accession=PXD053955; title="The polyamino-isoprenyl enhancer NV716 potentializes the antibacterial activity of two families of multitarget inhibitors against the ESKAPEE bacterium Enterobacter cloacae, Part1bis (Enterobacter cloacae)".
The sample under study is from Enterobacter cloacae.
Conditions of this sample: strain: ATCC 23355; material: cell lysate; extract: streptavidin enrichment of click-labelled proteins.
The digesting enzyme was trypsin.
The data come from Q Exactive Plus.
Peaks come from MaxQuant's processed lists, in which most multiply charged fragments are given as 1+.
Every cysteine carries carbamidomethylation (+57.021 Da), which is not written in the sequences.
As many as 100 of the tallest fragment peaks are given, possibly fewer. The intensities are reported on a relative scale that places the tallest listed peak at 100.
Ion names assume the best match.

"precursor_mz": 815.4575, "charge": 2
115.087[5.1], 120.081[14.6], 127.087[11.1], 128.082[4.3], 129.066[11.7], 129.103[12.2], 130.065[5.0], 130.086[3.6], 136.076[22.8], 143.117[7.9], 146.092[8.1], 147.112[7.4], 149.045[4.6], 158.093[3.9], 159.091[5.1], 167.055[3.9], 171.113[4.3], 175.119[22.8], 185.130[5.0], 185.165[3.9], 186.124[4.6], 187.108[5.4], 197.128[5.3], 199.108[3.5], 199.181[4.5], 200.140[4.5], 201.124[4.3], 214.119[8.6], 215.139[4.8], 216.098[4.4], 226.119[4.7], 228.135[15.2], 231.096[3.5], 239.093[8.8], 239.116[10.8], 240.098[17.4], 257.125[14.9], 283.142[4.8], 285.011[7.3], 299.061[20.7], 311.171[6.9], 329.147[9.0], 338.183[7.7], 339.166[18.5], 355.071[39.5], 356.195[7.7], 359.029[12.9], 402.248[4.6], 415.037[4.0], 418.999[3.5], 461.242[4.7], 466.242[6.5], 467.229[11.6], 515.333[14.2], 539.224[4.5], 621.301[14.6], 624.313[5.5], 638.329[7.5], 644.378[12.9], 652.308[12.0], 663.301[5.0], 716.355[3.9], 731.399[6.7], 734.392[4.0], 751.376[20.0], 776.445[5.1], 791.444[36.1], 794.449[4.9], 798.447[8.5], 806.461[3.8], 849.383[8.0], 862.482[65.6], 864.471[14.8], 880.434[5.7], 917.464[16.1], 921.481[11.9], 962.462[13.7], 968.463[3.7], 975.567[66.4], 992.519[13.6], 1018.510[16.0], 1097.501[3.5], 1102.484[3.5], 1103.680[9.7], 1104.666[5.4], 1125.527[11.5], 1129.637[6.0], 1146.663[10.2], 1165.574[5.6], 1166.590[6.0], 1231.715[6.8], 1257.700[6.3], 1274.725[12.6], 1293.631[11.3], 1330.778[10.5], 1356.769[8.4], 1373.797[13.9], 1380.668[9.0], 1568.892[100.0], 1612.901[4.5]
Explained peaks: 175.119 y1, 402.248 y3, 515.333 y4, 644.378 y5, 791.444 y6, 862.482 y7, 975.567 y8, 1146.663 y9, 1274.725 y10, 1373.797 y11, 257.125 b2, 356.195 b3, 158.093 y1-NH3, 1129.637 y9-NH3, 1257.700 y10-NH3, 1356.769 y11-NH3, 239.116 b2-H2O, 240.098 b2-NH3, 338.183 b3-H2O, 339.166 b3-NH3, 466.242 b4-H2O, 467.229 b4-NH3, 638.329 b5-NH3, 806.461 precursor-H2O 2+, 461.242 int. LAFE, 120.081 immonium F
Likeliest peptide: QQVQK[+43.0058]LAFELQVR
Estimated probability: 0.90
Modified residues: carbamylation on K5
Molecular formula: C72H120N22O21
Calculated mass: 1628.8998 Da
Backbone bonds with an ion: 10 of 12
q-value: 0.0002
Precursor neutral mass: 1628.900 Da
Residues whose order the peaks leave open: Q11-V12